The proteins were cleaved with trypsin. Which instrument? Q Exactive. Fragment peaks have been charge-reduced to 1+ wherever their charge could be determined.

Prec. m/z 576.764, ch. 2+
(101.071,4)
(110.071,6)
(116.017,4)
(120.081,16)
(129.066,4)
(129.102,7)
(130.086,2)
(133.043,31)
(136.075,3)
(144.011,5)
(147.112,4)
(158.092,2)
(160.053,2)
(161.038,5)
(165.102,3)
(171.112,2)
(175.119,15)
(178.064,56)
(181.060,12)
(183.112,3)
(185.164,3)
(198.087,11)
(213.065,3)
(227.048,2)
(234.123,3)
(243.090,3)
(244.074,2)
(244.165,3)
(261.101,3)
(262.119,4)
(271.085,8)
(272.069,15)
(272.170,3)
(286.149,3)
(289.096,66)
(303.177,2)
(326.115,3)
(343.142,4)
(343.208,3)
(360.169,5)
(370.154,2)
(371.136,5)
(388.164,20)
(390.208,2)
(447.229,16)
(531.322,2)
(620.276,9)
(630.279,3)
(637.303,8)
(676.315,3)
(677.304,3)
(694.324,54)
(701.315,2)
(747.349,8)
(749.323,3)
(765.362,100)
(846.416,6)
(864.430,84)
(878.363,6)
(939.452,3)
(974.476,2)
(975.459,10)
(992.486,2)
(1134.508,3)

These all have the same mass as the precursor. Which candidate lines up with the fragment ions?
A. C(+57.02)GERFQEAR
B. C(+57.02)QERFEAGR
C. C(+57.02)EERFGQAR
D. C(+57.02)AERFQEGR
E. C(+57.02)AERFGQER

The answer is C(+57.02)QERFEAGR, option B. Ion types: b and y; matched: 2 for A, 5 for B, 2 for C, 2 for D and 2 for E.

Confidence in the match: secure
Peak labels: y1 175.119, y3 303.177, y7 864.430, y8 992.486, b2 289.096, y1-NH3 158.092, y3-NH3 286.149, y7-H2O 846.416, y8-H2O 974.476, y8-NH3 975.459, b2-H2O 271.085, b2-NH3 272.069, a1 133.043, a2 261.101, Imm-Q 101.071, Imm-F 120.081